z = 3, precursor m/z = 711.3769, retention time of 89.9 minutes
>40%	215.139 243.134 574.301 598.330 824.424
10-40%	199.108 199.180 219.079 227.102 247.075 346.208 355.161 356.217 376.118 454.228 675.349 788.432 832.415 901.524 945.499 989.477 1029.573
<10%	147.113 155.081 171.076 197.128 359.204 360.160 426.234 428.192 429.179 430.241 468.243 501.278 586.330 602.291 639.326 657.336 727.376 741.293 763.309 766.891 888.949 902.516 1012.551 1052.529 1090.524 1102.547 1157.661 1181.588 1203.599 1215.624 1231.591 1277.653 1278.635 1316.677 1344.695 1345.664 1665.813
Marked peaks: 147.113 y1 +K; 346.208 y3 +AQ; 574.301 y5 +PM; 675.349 y6 +T; 788.432 y7 +L; 901.524 y8 +I; 1029.573 y9 +Q; 1157.661 y10 +K; 766.891 y13^2 +DEM; 832.415 y14^2 +M; 888.949 y15^2 +I; 945.499 y16^2 +L; 243.134 b2 +LE; 356.217 b3 +L; 1231.591 b10; 1344.695 b11 +I; 657.336 y6-H2O; 1012.551 y9-NH3; 215.139 a2; 199.108 int. TP; 376.118 int. MDE
Proposed sequence: LELIMDEMKQILTPMAQK (99%)
PTMs: none; Explained intensity: 54%; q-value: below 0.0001; Observed mass: 2131.109 Da; Residues whose order the peaks leave open: L1-E2, D6-M8, P14-M15, A16-Q17
Further peaks fit a co-eluting peptide: DMISMYLPGAEVPEPAAPSR [z=3] - 247.075 b2; 359.204 y3; 360.160 b3; 430.241 y4; 501.278 y5; 598.330 y6; 727.376 y7; 741.293 b6; 824.424 y8; 1052.529 y10; 1277.653 y13

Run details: The sample was obtained from Mus musculus. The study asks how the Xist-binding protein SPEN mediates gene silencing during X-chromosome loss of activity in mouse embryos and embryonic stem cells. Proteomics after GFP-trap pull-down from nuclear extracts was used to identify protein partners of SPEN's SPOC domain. The sample: material: nuclear extract; extract: GFP-trap immunoprecipitate. Digestion was done with trypsin. Which instrument and fragmentation? Q Exactive HF-X and HCD.